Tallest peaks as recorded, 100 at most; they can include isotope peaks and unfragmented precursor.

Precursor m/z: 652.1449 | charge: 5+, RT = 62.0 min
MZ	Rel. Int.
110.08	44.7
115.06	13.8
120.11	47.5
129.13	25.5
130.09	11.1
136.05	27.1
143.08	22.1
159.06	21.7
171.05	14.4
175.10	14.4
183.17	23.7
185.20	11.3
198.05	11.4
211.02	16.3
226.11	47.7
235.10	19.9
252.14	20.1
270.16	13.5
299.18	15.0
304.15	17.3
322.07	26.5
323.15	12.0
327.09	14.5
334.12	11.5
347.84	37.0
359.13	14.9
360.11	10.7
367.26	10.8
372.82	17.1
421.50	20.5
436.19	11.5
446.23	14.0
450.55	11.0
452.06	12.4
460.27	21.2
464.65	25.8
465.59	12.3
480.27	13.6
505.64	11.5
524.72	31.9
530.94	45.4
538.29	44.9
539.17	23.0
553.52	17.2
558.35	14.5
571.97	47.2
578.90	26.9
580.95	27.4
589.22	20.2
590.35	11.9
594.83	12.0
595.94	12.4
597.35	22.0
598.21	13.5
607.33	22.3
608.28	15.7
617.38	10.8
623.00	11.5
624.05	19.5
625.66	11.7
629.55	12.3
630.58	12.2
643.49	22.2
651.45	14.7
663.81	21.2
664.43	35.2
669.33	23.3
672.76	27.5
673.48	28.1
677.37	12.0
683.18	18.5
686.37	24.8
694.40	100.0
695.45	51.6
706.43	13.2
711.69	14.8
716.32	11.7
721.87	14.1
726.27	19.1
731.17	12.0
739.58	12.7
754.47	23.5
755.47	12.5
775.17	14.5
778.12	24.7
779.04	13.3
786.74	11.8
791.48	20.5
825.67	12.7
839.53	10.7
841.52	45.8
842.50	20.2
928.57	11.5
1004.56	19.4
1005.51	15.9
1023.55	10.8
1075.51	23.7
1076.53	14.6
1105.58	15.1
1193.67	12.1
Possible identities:
1) SPHPTSALHFPATPILPQTASTYFPHTAIR	99%
Modified residues: none | Chemical formula: C151H226N40O41 | Precursor error: +1.6 ppm | Explained intensity: 36% | Protein match: Nuclear factor 1 C-type (Nfic, P70255) | Residues: 366-395 | Protein's organism: Mus musculus | Neutral mass: 3255.688 Da | Residues whose order the peaks leave open: S1-P2, P4-S6, A7-L8, P11-I15, L16-S21, A28-I29
Fragment ions: 110.08 = imm. H, 120.11 = imm. F, 136.05 = imm. Y, 175.10 = y1, 185.20 = b2, 270.16 = y2-H2O, 304.15 = b3-H2O or b6^2+, 322.07 = b3, 347.84 = y6^2+, 359.13 = y3, 460.27 = y4, 538.29 = b10^2+, 589.22 = b6-H2O or b17^3+, 597.35 = y5, 607.33 = b6, 677.37 = y6-NH3, 694.40 = y6, 695.45 = y6 isotope, 778.12 = b15^2+, 791.48 = b8, 841.52 = y7, 842.50 = y7 isotope, 928.57 = b9, 1004.56 = y8, 1005.51 = y8 isotope, 1075.51 = b10, 1105.58 = y9

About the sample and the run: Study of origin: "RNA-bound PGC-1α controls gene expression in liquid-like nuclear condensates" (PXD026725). Origin (species): Mus musculus. Proteins were digested with trypsin. Low-resolution MS/MS; allow 0.5 m/z on fragment masses.